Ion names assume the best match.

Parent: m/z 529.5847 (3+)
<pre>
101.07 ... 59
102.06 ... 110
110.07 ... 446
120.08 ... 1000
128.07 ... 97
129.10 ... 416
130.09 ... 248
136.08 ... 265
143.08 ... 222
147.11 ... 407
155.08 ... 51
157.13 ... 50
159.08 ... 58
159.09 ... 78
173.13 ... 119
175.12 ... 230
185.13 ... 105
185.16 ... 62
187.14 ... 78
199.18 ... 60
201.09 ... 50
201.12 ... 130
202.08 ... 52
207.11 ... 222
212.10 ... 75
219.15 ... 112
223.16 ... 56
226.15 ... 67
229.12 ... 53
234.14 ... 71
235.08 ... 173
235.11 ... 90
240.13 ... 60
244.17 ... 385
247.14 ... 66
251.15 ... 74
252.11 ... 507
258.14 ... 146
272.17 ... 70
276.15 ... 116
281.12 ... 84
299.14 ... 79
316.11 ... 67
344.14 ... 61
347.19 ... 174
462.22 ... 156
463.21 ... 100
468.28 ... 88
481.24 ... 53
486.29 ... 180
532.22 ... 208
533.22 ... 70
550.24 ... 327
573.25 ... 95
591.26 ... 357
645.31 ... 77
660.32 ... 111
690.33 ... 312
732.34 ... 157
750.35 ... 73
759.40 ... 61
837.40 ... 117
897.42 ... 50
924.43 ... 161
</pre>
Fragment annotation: 147.11: y1 | 276.15: y2 | 347.19: y3 | 462.22: y4 | 591.26: y5 | 690.33: y6 | 837.40: y7 | 924.43: y8 | 252.11: b2 | 550.24: b5 | 750.35: b7 | 897.42: b8 | 129.10: y1-H2O | 130.09: y1-NH3 | 258.14: y2-H2O | 573.25: y5-H2O | 235.08: b2-NH3 | 532.22: b5-H2O | 645.31: b6-H2O | 732.34: b7-H2O | 173.13: internal SL-CO | 201.09: internal AE | 201.12: internal SL | 202.08: internal NS | 207.11: internal SF-CO | 212.10: internal PN | 219.15: internal FV-CO | 229.12: internal VE | 235.11: internal SF | 247.14: internal FV | 281.12: internal PNS-H2O | 299.14: internal PNS | 316.11: internal EDA | 344.14: internal VED | 102.06: imm E | 110.07: imm H | 120.08: imm F
Candidate: NHPNSLSFVEDAEK
Confidence: near certain, 99%
Close rivals: none found
Monoisotopic mass: 1585.7372 Da; Precursor neutral mass: 1585.732 Da; Order not shown by the fragments: N1-H2, P3-S5

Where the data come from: Sample species: Drosophila melanogaster. Protein digestion was performed with trypsin. Run on Q Exactive, fragmented with HCD.